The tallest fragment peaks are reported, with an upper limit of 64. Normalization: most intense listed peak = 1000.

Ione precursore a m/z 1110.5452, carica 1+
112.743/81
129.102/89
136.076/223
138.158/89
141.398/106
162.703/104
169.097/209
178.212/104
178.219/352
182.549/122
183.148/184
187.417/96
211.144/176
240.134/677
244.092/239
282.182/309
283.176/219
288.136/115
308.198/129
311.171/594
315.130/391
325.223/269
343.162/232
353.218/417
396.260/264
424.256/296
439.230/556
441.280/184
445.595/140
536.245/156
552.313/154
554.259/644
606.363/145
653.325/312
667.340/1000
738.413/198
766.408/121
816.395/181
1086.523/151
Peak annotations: 211.144: b2, 282.182: b3, 353.218: b4, 424.256: b5, 552.313: b6, 667.340: b7, 766.408: b8, 183.148: a2, 325.223: a4, 396.260: a5, 738.413: a8, 240.134: int. PAA, 311.171: int. PAAA, 315.130: int. AQD, 343.162: int. QDV, 439.230: int. PAAAQ, 554.259: int. PAAAQD, 136.076: immonium Y
Possible identities:
1. LPAAAQDVYY | very strong, 99%
Calculated mass: 1109.5393 Da | Precursor error: -1.3 ppm | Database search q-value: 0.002 | Protein: Dolichyl-diphosphooligosaccharide--protein glycosyltransferase subunit 1 (RPN1, P04843) | Position in protein: 284-293 | Organism: Homo sapiens | Neutral mass: 1109.538 Da

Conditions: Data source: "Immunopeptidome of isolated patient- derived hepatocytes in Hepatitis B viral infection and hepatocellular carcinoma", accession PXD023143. The specimen is from Homo sapiens. Conditions of this sample: extract: HLA-I bound peptides (immunoprecipitation). The peptides were not produced by a protease digestion step. Which instrument and fragmentation? Orbitrap Fusion Lumos and HCD.